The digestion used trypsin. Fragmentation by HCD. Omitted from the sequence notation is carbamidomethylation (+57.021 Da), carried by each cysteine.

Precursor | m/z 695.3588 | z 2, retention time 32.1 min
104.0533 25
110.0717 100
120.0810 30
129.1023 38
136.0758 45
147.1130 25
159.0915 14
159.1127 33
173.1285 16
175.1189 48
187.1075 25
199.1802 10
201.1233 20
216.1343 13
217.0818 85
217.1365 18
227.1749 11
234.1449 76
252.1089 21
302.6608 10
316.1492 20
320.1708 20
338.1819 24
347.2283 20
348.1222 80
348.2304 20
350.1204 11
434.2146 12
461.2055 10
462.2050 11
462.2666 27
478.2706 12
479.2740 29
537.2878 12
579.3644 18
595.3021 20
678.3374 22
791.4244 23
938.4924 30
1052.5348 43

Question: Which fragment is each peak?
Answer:
imm(H)	110.0717
imm(F)	120.0810
a2	173.1285
y1	175.1189
b2	201.1233
int(DSL)	316.1492
b3-H2O	320.1708
b3	338.1819
b4-H2O	434.2146
y4	462.2666
y10^2	595.3021
y6	678.3374
y7	791.4244
y8	938.4924
y9	1052.5348

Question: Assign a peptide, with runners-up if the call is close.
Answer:
- SLHNFLTDSLSR - very high, 99%

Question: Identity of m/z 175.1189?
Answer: The ion y1 accounts for m/z 175.1189: the last residue (R), charge 1+.

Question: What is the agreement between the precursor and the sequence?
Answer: Error -1.3 ppm vs. calculated m/z 695.3597.